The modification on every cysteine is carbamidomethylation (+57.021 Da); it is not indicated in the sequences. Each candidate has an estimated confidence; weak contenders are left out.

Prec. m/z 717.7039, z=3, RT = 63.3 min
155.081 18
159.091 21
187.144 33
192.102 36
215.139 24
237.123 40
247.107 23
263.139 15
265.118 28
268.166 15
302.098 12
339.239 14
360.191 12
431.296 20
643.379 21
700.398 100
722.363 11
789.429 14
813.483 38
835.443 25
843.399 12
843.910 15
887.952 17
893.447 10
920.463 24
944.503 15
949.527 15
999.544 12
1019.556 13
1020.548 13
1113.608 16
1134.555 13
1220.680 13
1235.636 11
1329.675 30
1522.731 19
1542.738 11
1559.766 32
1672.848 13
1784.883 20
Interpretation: YTLTLTETDNWIGPDGVKK
ID confidence: almost certain, 99%
Mods: none; Formula: C97H151N23O32; Precursor error: +0.1 ppm; Backbone bonds with an ion: 9 of 18; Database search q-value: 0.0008; Species: Sordaria macrospora; Observed mass: 2150.090 Da
Interpreted peaks: y4 at 431.296; y6 +PD at 643.379; y7 +G at 700.398; y8 +I at 813.483; y10 +NW at 1113.608; y12 +TD at 1329.675; y14 +TE at 1559.766; y15 +L at 1672.848; b2 +YT at 265.118; y14-NH3 at 1542.738; b2-H2O at 247.107; b3-H2O at 360.191; a2 at 237.123; internal GP at 155.081; internal TL-CO at 187.144; internal TL at 215.139; internal IGP at 268.166; immonium W at 159.091

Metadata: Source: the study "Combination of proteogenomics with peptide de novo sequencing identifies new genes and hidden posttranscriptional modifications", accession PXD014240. Sample: Sordaria macrospora. Sample details: strain: R19027 (wild type); genotype: wild type; genome: PRJNA391581; material: mycelium; time: 7 days; medium: BMM liquid medium; method: trypsin digestion, pH 8. Digestion protease: trypsin.